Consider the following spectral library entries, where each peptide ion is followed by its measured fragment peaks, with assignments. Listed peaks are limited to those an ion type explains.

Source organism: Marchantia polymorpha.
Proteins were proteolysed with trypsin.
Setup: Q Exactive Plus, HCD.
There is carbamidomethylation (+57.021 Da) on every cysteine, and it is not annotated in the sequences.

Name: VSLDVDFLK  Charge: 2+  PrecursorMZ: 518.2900
936.50; 100 (y8) / 849.47; 77 (y7) / 736.39; 67 (y6) / 159.11; 63 (a2) / 187.11; 55 (b2) /
621.36; 39 (y5) / 147.11; 28 (y1) / 260.20; 27 (y2) / 120.08; 27 (imm. F) / 407.26; 25 (y3) /
173.13; 20 (internal-SL-CO) / 522.29; 17 (y4) / 129.10; 16 (y1-H2O) / 201.12; 16 (internal-SL) / 130.09; 13 (y1-NH3) /
477.20; 12 (internal-DVDF) / 261.16; 11 (internal-FL) / 330.13; 10 (internal-DVD) / 316.15; 9 (internal-SLD) / 229.12; 8 (internal-LD) /
918.49; 8 (y8-H2O)
Probability correct: 0.99